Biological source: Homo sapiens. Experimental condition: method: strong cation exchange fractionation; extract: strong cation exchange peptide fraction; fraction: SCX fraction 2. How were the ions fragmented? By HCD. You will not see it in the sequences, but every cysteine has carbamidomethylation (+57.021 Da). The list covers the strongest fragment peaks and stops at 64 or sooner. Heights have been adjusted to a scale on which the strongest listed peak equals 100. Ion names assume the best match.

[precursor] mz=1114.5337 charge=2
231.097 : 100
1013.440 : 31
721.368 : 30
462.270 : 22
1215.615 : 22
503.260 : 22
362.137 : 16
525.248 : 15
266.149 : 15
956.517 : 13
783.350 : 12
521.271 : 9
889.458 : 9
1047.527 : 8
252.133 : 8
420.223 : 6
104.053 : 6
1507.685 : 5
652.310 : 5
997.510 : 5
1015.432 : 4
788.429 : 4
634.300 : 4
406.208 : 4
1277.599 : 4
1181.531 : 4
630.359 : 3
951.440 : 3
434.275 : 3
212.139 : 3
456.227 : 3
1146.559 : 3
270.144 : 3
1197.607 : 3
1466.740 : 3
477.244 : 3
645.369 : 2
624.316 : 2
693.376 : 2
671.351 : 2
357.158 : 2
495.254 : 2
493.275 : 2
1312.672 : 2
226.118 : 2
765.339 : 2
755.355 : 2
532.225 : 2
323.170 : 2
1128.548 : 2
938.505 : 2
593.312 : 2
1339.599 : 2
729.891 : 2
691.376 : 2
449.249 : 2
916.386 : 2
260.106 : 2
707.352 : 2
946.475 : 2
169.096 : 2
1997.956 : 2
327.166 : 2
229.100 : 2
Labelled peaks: y_2 +PD 231.097, y_3 +M 362.137, y_9 916.386, y_10 +P 1013.440, y_12 +PA 1181.531, y_14 +GT 1339.599, y_16 +PA 1507.685, b_3 +GAM 260.106, b_4 +P 357.158, b_6 +PA 525.248, b_8 +PV 721.368, b_10 +PA 889.458, b_11 +G 946.475, b_12 +T 1047.527, b_14 +PA 1215.615, b_15 +P 1312.672, b_17 +PG 1466.740, b_22 1997.956, b_14-H2O 1197.607, a_8 693.376, internal-PA 169.096, internal-PAG 226.118, internal-MP 229.100, internal-PPG 252.133, internal-PPA 266.149, internal-TPA 270.144, internal-APPG 323.170, internal-PAGT 327.166, internal-PAPPG 420.223, internal-PPAPV 462.270, internal-PAGTPA 495.254, internal-PPGPAT 521.271, internal-PATMM 532.225, M immonium 104.053
ID: GAMPPAPVPAGTPAPPGPATMMPD
Confidence: near certain
Calculated mass: 2227.0476 Da | Precursor error: +2.4 ppm | Species: Homo sapiens | Precursor neutral mass: 2227.053 Da